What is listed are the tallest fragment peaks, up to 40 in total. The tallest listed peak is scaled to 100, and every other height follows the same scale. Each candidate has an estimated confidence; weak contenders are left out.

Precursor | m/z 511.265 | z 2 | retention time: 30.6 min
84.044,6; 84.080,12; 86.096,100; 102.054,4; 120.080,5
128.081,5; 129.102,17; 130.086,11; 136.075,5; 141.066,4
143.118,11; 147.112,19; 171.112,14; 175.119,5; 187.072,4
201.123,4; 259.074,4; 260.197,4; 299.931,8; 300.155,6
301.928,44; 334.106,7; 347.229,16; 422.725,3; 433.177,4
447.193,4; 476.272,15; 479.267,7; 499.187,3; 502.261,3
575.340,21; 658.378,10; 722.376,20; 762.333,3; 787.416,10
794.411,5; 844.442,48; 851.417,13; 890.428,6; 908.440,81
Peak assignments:
147.112 → y1
260.197 → y2
347.229 → y3
476.272 → y4
575.340 → y5
722.376 → y6
851.417 → y7
908.440 → y8
171.112 → b2
300.155 → b3
447.193 → b4
762.333 → b7
129.102 → y1-18
130.086 → y1-17
658.378 → y6-64
787.416 → y7-64
844.442 → y8-64
890.428 → y8-18
143.118 → a2
479.267 → p-64^2+
502.261 → p-18^2+
187.072 → internal GE
201.123 → internal SI
334.106 → internal GEM(ox)
433.177 → internal GEM(ox)V
84.044 → imm E-18
84.080 → imm K-17
86.096 → imm L/I
102.054 → imm E
Leading candidate: IGEM(ox)VESIK (confidence 0.99)
Monoisotopic mass: 1020.5161 Da | Share of listed intensity explained: 84% | Bond coverage: 8 of 8 | Measured neutral mass: 1020.515 Da

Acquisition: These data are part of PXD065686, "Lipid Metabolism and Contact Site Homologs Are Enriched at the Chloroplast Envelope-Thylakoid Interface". The sample is from Lathyrus oleraceus. The peptides result from digestion with trypsin. MS used: Orbitrap Eclipse.